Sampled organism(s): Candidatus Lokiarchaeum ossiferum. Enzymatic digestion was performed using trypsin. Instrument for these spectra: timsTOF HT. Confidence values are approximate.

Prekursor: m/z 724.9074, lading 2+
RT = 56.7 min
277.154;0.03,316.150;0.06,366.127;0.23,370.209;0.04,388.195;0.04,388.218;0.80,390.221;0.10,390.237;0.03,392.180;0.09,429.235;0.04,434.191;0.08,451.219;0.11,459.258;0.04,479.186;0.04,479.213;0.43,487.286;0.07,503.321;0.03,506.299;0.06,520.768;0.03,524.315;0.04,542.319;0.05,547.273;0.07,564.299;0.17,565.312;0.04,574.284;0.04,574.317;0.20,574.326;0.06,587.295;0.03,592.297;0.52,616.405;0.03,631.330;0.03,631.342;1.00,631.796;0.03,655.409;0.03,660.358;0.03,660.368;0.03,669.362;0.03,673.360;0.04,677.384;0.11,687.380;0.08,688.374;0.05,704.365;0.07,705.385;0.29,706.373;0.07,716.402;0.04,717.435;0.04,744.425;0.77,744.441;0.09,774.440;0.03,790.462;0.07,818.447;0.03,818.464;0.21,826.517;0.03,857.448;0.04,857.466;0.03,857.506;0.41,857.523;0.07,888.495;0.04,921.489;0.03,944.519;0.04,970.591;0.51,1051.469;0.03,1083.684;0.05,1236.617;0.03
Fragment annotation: 631.34 (y7) | 388.22 (y4) | 744.43 (y8) | 592.30 (b5) | 970.59 (y10) | 479.21 (b4) | 857.51 (y9) | 705.39 (b6) | 366.13 (b3) | 818.46 (b7) | 574.32 (y6) | 564.30 (a5) | 451.22 (a4) | 677.38 (a6) | 392.18 (DYL internal) | 487.29 (y5) | 1083.68 (y11) | 574.28 (b5-H2O) | 370.21 (y4-H2O) | 944.52 (b9-H2O) | 277.15 (YL internal) | 503.32 (YLLL internal) | 857.47 (b8-H2O) | 390.24 (YLL internal)
Rank 1: SDYLLLLGSVPGSK
Certainty: 99%
Elemental formula: C66H109N15O21; Error: +5.5 ppm; Cleavages seen: 8 of 13; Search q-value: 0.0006; Protein: 50S ribosomal protein L3 (NEF87_002719, A0ABY6HSF2); Taxon: Candidatus Lokiarchaeum; Precursor neutral mass: 1447.800 Da; Stretches of unproven order: S1-Y3, P11-K14